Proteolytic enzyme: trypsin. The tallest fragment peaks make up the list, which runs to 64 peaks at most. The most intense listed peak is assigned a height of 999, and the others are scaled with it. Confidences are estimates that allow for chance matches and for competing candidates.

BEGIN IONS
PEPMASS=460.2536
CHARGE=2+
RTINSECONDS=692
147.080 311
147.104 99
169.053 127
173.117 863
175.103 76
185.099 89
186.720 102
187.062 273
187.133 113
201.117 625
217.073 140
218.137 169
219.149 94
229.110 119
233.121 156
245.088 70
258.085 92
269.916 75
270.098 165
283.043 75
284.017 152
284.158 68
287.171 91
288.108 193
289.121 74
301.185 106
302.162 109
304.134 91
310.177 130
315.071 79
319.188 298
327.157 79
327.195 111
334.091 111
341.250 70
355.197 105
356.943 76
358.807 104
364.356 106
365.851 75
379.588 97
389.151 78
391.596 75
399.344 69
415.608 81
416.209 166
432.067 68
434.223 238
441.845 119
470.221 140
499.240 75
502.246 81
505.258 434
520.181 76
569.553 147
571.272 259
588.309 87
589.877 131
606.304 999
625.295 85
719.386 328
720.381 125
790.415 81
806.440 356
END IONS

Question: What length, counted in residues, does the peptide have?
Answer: 9 residues.

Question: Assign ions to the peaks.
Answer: y4 434.223 | y5 +A 505.258 | y6 +T 606.304 | y7 +I 719.386 | y3-H2O 301.185 | y4-H2O 416.209

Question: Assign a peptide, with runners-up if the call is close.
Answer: ISITADTAK
ID confidence: high, 99%